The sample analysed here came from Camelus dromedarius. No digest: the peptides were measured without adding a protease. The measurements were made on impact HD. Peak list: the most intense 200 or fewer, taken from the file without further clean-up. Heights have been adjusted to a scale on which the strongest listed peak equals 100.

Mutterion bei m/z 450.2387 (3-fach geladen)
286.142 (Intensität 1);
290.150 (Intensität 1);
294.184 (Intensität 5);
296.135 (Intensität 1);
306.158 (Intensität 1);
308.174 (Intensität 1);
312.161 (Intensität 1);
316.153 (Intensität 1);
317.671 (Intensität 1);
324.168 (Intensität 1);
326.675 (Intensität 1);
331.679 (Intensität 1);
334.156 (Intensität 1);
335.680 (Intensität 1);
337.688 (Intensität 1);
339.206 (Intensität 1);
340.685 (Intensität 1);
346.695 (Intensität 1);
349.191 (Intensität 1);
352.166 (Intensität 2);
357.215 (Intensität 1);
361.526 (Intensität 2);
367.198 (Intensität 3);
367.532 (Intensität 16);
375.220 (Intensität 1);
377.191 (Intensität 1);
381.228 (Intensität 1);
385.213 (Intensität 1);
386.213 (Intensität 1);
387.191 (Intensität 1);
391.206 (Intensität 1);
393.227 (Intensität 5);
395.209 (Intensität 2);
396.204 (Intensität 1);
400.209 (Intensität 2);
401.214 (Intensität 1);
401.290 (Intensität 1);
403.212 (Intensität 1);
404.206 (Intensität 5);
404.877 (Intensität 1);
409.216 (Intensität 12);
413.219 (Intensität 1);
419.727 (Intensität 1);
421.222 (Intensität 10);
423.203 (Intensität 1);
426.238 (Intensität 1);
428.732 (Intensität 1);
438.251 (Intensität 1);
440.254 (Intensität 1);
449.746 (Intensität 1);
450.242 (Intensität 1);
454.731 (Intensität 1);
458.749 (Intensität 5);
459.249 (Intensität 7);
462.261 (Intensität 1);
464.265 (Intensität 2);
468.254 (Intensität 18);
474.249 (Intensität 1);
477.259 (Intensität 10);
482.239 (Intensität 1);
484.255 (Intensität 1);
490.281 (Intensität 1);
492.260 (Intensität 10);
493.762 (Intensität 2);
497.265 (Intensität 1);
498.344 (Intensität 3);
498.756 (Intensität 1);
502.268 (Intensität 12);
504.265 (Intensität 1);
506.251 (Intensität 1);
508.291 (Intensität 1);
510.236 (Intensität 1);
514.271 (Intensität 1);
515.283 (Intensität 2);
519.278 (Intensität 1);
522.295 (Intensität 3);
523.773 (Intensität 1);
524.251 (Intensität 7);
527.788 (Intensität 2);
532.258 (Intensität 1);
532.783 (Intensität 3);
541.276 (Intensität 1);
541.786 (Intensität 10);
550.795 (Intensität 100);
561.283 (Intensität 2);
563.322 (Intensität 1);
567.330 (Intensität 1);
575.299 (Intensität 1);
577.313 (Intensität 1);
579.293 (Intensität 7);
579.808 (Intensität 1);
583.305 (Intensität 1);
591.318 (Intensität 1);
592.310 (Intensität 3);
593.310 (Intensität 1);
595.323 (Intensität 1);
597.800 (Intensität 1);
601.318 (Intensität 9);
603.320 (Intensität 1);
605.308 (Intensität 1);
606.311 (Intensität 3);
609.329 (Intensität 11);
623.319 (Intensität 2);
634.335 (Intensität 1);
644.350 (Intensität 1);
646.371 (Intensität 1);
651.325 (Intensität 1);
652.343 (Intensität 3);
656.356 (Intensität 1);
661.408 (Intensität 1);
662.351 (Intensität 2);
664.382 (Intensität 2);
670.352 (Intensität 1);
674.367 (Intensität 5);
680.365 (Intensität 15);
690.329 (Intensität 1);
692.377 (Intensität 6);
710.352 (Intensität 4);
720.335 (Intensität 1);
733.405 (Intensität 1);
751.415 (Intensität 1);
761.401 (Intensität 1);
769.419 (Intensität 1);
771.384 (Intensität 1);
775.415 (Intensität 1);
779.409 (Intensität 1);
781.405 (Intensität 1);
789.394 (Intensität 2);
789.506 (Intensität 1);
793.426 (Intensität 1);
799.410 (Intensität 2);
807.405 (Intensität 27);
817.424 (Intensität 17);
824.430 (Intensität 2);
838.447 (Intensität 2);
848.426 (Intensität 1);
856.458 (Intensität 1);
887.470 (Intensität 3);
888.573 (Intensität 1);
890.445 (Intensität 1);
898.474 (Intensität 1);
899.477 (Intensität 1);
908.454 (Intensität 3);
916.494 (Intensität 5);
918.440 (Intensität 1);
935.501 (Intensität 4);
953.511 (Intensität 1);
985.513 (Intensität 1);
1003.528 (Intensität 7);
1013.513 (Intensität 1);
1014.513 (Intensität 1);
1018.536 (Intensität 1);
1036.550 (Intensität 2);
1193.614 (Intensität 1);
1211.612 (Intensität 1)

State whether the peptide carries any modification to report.
Negative.

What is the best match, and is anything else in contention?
{"FTPSVHASLDKF": 0.99}

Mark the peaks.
{"286.14": "int. TPS", "294.18": "y2", "296.14": "int. HAS", "306.16": "int. SVH-H2O", "308.17": "int. VHA", "316.15": "int. SLD", "324.17": "int. SVH", "331.68": "y6-H2O++", "340.69": "y6++", "357.22": "int. LDK", "367.53": "y10+++", "385.21": "int. TPSV", "386.21": "int. TPSV M+1", "387.19": "int. ASLD", "395.21": "int. SVHA", "400.21": "y7-H2O++", "401.21": "y11+++", "409.22": "y3", "421.22": "int. PSVH", "458.75": "y8++", "492.26": "int. PSVHA", "502.27": "y9++", "514.27": "b5-H2O", "522.30": "y4", "541.79": "y10-H2O++", "550.80": "y10++", "579.29": "int. PSVHAS", "583.31": "b11-H2O++", "591.32": "y5-H2O", "592.31": "b11++", "601.32": "y11++", "609.33": "y5", "651.33": "b6-H2O", "662.35": "y6-H2O", "680.37": "y6", "799.41": "y7-H2O", "817.42": "y7", "898.47": "y8-H2O", "899.48": "y8-H2O M+1", "916.49": "y8", "985.51": "y9-H2O", "1003.53": "y9"}